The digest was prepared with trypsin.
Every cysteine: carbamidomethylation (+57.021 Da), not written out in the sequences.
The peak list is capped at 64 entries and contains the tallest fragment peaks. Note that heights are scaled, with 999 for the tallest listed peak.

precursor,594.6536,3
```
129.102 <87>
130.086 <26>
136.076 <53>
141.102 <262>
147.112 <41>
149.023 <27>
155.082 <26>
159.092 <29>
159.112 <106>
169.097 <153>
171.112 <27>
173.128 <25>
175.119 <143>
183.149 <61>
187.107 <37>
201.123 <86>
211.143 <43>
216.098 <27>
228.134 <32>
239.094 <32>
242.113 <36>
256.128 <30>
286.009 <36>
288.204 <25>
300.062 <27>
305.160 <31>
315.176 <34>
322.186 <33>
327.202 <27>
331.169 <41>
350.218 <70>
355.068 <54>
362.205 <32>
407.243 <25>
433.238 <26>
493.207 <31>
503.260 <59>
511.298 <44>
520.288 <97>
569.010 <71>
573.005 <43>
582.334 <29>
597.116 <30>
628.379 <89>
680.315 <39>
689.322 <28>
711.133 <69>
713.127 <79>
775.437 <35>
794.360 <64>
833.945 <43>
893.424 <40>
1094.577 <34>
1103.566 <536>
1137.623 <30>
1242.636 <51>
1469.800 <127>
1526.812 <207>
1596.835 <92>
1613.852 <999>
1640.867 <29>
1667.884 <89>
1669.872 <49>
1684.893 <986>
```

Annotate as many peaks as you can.
y14 at 1613.852, y15 at 1684.893, y9 at 1103.566, a2 at 141.102, y13 at 1526.812, b2 at 169.097, y1 at 175.119, y12 at 1469.800, y4 at 520.288, y14-NH3 at 1596.835, y15-NH3 at 1667.884, y6 at 794.360, int PL-CO at 183.149, y4-NH3 at 503.260, y10-NH3 at 1242.636, y15-H2O++ at 833.945, int PL at 211.143, y7 at 893.424, y5 at 680.315, int SGP at 242.113, y2 at 322.186, a3 at 228.134, y2-NH3 at 305.160, b3 at 256.128, int ASG at 216.098, int IVN at 327.202, int GP at 155.082

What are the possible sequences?
1) PASGPLRPIVNCPTFR, probability 99%

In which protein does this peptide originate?
Large ribosomal subunit protein eL13 (RPL13, Q95043), residues 49 to 64 (shared; other genes: 2).